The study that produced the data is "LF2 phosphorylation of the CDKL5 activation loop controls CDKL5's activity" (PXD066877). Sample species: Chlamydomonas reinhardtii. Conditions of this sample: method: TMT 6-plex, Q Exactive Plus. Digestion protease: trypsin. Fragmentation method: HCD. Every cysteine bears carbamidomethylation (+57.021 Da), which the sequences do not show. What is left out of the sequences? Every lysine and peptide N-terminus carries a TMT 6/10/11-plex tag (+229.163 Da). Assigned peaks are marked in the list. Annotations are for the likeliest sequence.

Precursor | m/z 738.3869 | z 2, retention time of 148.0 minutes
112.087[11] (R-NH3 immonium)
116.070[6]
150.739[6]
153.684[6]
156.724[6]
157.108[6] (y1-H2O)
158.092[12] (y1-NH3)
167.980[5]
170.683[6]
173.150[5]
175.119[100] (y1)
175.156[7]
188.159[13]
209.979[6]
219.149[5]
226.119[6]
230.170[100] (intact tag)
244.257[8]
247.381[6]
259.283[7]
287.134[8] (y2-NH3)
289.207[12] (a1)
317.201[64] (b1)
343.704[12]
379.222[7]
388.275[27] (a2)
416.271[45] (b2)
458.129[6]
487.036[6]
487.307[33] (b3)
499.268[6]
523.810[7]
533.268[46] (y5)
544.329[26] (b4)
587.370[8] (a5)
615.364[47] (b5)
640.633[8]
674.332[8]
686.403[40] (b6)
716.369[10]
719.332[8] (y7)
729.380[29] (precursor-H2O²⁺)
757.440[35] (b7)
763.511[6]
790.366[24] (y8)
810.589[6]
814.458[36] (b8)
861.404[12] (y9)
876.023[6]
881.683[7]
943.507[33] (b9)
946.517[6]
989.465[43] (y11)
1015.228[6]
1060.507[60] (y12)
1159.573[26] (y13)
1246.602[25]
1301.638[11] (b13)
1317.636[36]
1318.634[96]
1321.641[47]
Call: SVAGAAAGETGAER
Certainty: secure, 99%
Other possibilities: nothing close
Theoretical neutral mass: 1474.7579 Da
Bonds covered: 10 of 13
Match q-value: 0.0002
Protein match: Uncharacterized protein (CHLRE_08g371751v5, A0A2K3DHB6)
Position in protein: 38-51
Protein's organism: Chlamydomonas reinhardtii
Order not fixed by the main ion series: T10-E13